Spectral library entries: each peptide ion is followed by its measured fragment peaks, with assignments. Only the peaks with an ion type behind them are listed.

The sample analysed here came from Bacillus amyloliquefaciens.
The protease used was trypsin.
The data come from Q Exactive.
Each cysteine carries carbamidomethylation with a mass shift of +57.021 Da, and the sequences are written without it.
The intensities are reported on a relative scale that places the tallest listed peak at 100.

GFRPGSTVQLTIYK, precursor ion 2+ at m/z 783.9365
101.071: 10 imm. Q
120.081: 5 imm. F
129.102: 47 y(1)-H2O
130.087: 27 y(1)-NH3
136.076: 42 imm. Y
147.113: 54 y(1)
177.103: 11 a(2)
187.145: 6 int(LT-CO)
215.139: 5 int(LT)
228.135: 3 int(VQ)
242.149: 3 int(QL)
292.165: 9 y(2)-H2O
310.176: 100 y(2)
361.199: 29 b(3)
392.707: 3 b(8)-H2O²⁺
401.712: 4 b(8)²⁺
423.262: 18 y(3)
457.233: 3 b(9)-NH3²⁺
465.743: 34 b(9)²⁺
522.287: 18 b(10)²⁺
524.312: 19 y(4)
563.805: 40 b(11)-H2O²⁺
572.810: 20 b(11)²⁺
620.348: 4 b(12)-H2O²⁺
637.395: 3 y(5)
703.353: 16 b(7)
774.427: 10 a(8)
775.432: 14 precursor-NH3²⁺
802.422: 38 b(8)
902.489: 4 a(9)
930.482: 46 b(9)
1015.571: 22 a(10)
1026.526: 4 b(10)-NH3
1043.563: 22 b(10)
1116.618: 12 a(11)
1126.601: 40 b(11)-H2O
1144.616: 54 b(11)
1206.680: 20 y(11)
1229.705: 71 a(12)
1257.697: 64 b(12)
1420.771: 21 b(13)
P(correct): 0.99

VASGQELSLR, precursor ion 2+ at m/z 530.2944
143.118: 51 a(2)
159.077: 5 int(AS)
171.113: 45 b(2)
175.119: 9 y(1)
288.203: 5 y(2)
375.235: 21 y(3)
488.321: 33 y(4)
617.361: 41 y(5)
745.415: 9 y(6)
785.417: 6 y(7)-NH3
802.443: 34 y(7)
889.473: 100 y(8)
960.511: 42 y(9)
P(correct): 0.99

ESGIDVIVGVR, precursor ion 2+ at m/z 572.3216
102.055: 13 a(1)
143.118: 26 int(GI-CO)
158.092: 4 y(1)-NH3
171.112: 7 int(GI)
175.119: 20 y(1)
185.164: 6 int(VI-CO)
187.107: 6 int(DV-CO)
189.086: 8 a(2)
199.070: 9 b(2)-H2O
201.123: 2 int(ID-CO)
213.159: 3 int(VI)
215.102: 2 int(DV)
217.081: 5 b(2)
229.118: 3 int(ID)
240.133: 2 int(SGI-H2O)
256.092: 11 b(3)-H2O
258.143: 2 int(SGI)
274.103: 12 b(3)
274.185: 2 y(2)
286.140: 11 int(GID)
314.181: 9 y(3)-NH3
328.186: 6 int(IDV)
331.209: 24 y(3)
369.176: 10 b(4)-H2O
373.173: 2 int(SGID)
385.205: 2 int(GIDV)
413.248: 5 y(4)-NH3
430.277: 37 y(4)
484.204: 22 b(5)-H2O
502.213: 1 b(5)
543.361: 48 y(5)
583.270: 2 b(6)-H2O
642.429: 39 y(6)
757.456: 100 y(7)
870.537: 3 y(8)
927.563: 20 y(9)
1014.588: 2 y(10)
P(correct): 0.99

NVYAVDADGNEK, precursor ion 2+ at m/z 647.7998
129.102: 3 y(1)-H2O
136.076: 27 imm. Y
186.124: 100 a(2)
207.113: 4 int(YA-CO)
214.119: 34 b(2)
235.107: 10 int(YA)
377.181: 18 b(3)
390.199: 2 y(3)
430.194: 3 y(4)-NH3
447.219: 21 y(4)
562.247: 9 y(5)
633.281: 18 y(6)
748.311: 24 y(7)
847.380: 25 y(8)
918.417: 25 y(9)
1081.474: 34 y(10)
P(correct): 0.99

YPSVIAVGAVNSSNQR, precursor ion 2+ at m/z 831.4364
129.102: 5 int(VG-CO)
136.076: 14 imm. Y
157.096: 3 int(VG)
167.081: 3 int(PS-H2O)
175.117: 3 y(1)
185.092: 3 int(PS)
185.164: 5 int(VI-CO)
213.160: 21 int(VI)
233.128: 10 a(2)
261.124: 6 b(2)
266.150: 16 int(PSV-H2O)
284.160: 18 int(PSV)
330.145: 16 b(3)-H2O
348.155: 16 b(3)
397.244: 14 int(PSVI)
419.230: 10 a(4)
429.213: 18 b(4)-H2O
447.224: 14 b(4)
468.280: 12 int(PSVIA)
532.312: 14 a(5)
560.310: 4 b(5)
567.354: 4 int(PSVIAV)
591.285: 4 y(5)
613.331: 4 b(6)-H2O
631.346: 10 b(6)
705.320: 14 y(6)
730.412: 3 b(7)
804.389: 17 y(7)
875.433: 11 y(8)
932.455: 100 y(9)
1031.524: 56 y(10)
1102.561: 90 y(11)
1215.647: 58 y(12)
1401.741: 18 y(14)
P(correct): 0.99